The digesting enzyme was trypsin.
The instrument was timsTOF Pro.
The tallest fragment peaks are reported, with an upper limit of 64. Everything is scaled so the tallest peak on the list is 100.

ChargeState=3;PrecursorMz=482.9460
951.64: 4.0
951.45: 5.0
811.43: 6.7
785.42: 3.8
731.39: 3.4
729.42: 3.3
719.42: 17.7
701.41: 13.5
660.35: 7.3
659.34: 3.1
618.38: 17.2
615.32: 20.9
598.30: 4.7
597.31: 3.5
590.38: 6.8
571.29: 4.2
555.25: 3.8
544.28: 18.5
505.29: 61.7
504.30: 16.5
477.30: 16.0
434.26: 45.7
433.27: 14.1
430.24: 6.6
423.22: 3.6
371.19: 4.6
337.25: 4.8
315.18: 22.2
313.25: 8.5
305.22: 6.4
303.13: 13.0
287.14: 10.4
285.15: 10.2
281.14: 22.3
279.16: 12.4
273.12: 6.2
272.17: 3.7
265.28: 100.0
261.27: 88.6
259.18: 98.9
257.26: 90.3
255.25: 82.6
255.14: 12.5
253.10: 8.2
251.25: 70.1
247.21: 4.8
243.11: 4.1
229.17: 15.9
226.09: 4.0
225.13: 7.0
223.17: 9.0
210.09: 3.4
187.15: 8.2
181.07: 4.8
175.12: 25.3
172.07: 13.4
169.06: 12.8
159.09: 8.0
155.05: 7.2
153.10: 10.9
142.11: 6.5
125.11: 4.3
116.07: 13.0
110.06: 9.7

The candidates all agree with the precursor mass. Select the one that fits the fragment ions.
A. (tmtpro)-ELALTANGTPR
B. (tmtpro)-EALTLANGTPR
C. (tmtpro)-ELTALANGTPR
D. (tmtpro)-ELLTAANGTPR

Option: B; peptide: (tmtpro)-EALTLANGTPR. The matched b and y ions number 7 for A, 9 for B, 7 for C and 6 for D.

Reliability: 0.99
Fragment assignments:
y1: 175.12
y2: 272.17
y4: 430.24
y5: 544.28
y6: 615.32
b1: 434.26
b2: 505.29
b3: 618.38
b4: 719.42
y2-17: 255.14
y6-18: 597.31
y6-17: 598.30
y8-18: 811.43
b4-18: 701.41
a2: 477.30
a3: 590.38
int. NGT: 273.12